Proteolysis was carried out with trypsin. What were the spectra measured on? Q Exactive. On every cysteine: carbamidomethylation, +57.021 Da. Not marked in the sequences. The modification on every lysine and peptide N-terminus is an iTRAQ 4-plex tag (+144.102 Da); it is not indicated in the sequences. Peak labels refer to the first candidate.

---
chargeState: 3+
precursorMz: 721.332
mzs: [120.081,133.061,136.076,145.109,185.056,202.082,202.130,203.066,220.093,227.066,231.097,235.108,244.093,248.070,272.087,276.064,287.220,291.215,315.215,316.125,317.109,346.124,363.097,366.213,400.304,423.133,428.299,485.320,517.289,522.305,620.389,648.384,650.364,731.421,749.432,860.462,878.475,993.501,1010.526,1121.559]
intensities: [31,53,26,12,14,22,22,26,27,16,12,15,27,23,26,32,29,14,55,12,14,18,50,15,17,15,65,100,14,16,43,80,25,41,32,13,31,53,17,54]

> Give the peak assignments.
{"b4": 485.320, "b5": 648.384, "b3": 428.299, "b2": 315.215, "b9": 1121.559, "y1": 133.061, "b8": 993.501, "int. SCD": 363.097, "a5": 620.389, "b6-H2O": 731.421, "int. CD": 276.064, "b6": 749.432, "b7": 878.475, "Imm-F": 120.081, "a2": 287.220, "y2": 220.093, "int. DQ": 244.093, "y2-NH3": 203.066, "Imm-Y": 136.076, "int. SC": 248.070, "y2-H2O": 202.082, "b1": 202.130, "int. TED": 346.124, "a3": 400.304, "int. CDF": 423.133, "y3-NH3": 317.109, "b7-H2O": 860.462, "y3-H2O": 316.125, "int. TE": 231.097, "intact tag": 145.109}

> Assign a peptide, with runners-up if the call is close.
1) GILGYTEDQVVSCDFNSN (confidence 99%)

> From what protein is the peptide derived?
Glyceraldehyde-3-phosphate dehydrogenase (Gapdh, P16858), residues 270 to 287 (not unique: other genes encoding it, 4).

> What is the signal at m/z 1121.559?
What appears at m/z 1121.559 is b9, namely the first 9 residues (GILGYTEDQ), charge 1+.

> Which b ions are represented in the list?
b1, b2, b3, b4, b5, b6, b7, b8 and b9.

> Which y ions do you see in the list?
y1 and y2.